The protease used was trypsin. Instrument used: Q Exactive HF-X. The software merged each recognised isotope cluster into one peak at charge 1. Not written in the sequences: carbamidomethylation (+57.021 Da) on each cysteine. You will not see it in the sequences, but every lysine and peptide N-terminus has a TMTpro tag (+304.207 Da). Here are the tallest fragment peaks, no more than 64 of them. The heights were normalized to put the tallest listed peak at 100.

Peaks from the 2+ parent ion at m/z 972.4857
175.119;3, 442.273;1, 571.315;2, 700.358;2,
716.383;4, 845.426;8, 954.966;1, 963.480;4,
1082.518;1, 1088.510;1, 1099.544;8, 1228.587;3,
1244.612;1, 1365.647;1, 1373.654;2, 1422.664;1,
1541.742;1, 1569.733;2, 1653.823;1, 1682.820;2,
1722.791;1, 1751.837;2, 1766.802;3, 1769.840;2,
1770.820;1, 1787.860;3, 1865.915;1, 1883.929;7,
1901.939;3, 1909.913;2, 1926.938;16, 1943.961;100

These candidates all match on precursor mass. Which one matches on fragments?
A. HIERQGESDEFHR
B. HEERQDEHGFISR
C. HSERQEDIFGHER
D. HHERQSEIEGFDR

B, which is HEERQDEHGFISR. Matched ions (b and y): 3 for A, 16 for B, 3 for C and 4 for D.

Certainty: high, 99%
Fragment assignments: y(1) at 175.119, b(1) at 442.273, b(2) at 571.315, b(3) at 700.358, y(6) at 716.383, y(7) at 845.426, prec-H2O^2 at 963.480, b(6)-NH3 at 1082.518, y(9) at 1088.510, b(6) at 1099.544, b(7) at 1228.587, y(10) at 1244.612, b(8) at 1365.647, y(11) at 1373.654, b(9) at 1422.664, a(10) at 1541.742, b(10) at 1569.733, b(11) at 1682.820, b(12)-H2O at 1751.837, b(12) at 1769.840, prec at 1943.961